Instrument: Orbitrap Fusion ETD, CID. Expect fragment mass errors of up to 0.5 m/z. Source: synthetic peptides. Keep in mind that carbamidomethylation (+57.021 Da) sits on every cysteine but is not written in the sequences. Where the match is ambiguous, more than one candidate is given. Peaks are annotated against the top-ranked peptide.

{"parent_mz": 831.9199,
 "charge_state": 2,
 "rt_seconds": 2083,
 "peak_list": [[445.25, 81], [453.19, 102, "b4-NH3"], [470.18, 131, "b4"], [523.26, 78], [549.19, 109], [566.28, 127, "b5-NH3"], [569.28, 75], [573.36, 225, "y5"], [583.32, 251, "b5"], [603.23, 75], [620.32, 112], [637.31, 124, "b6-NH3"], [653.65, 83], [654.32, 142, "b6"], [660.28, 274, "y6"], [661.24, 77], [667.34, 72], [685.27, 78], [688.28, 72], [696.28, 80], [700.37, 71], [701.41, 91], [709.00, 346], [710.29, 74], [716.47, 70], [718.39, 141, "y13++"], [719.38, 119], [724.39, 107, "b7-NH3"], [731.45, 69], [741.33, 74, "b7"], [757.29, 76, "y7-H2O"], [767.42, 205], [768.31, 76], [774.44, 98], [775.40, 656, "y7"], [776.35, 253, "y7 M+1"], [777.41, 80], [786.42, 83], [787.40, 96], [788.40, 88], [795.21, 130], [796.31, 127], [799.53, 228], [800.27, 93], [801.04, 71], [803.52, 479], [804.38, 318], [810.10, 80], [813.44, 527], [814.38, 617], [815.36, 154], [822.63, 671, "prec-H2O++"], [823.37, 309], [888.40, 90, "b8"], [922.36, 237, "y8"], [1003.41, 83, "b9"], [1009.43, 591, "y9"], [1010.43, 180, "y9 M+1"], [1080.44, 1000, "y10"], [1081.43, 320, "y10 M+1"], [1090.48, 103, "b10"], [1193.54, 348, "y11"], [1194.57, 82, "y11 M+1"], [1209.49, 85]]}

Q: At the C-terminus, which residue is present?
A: K, lysine.

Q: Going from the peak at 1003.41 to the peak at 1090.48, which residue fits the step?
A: gap=87.07; residue=serine (S); residue mass=87.03

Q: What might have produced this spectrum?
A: LNNQIASFDSPSLEK, almost certain, 99%

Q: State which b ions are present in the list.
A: b4, b5, b6, b7, b8, b9 and b10.

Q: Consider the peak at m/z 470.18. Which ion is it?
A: The peak at m/z 470.18 is the ion b4, which here means the first 4 residues (LNNQ), charge 1+.

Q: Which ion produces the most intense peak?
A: The peak at m/z 1080.44 belongs to y10, i.e. the last 10 residues (ASFDSPSLEK), charge 1+.

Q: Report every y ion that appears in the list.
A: y5, y6, y7, y8, y9, y10, y11 and y13.